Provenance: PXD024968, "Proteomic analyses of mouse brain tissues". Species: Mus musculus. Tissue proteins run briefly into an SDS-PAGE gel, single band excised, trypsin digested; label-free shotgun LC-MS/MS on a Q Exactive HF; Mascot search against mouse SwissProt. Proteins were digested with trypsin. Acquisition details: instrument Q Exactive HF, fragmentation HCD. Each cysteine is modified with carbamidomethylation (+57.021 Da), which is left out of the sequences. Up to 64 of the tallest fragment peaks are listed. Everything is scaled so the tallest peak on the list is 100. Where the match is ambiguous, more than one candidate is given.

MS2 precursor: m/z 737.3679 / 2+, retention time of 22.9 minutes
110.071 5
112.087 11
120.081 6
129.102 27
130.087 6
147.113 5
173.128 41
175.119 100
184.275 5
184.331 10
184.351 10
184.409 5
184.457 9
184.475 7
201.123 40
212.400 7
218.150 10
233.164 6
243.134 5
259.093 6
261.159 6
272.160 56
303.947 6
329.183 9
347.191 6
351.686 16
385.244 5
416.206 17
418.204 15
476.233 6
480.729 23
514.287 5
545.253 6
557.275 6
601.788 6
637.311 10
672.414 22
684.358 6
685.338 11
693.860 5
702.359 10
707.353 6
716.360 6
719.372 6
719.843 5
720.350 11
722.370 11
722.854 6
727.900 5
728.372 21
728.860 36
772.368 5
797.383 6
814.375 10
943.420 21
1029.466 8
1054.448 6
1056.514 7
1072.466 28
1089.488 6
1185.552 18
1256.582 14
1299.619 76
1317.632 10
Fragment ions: y1 = 175.119, y3 = 418.204, y5 = 702.359, y6(2+) = 416.206, y7(2+) = 480.729, y8 = 1089.488, y8(2+) = 545.253, y9(2+) = 601.788, y10(2+) = 637.311, y11(2+) = 693.860, b2 = 201.123, b3 = 272.160, b4 = 385.244, b5 = 514.287, b7 = 772.368, b11 = 1299.619, y4-NH3 = 557.275, y5-H2O = 684.358, y5-NH3 = 685.338, y6-NH3 = 814.375, y7-NH3 = 943.420, y8-NH3 = 1072.466, y9-NH3 = 1185.552, y10-NH3 = 1256.582, a2 = 173.128, p-H2O(2+) = 728.372, p-NH3(2+) = 728.860, LE internal = 243.134, EE internal = 259.093, immonium R-NH3 = 112.087
Suggested sequence: SLALEEEQRQDR, probability 0.99
Chemical formula: C59H100N20O24; Theoretical neutral mass: 1472.7219 Da; Share of listed intensity explained: 69%; Backbone bonds with an ion: 9 of 11; Source protein: Protein-cysteine N-palmitoyltransferase HHAT-like protein (Hhatl, Q9D1G3); Protein positions: 488-499; Order not fixed by the main ion series: Q8-R9, Q10-D11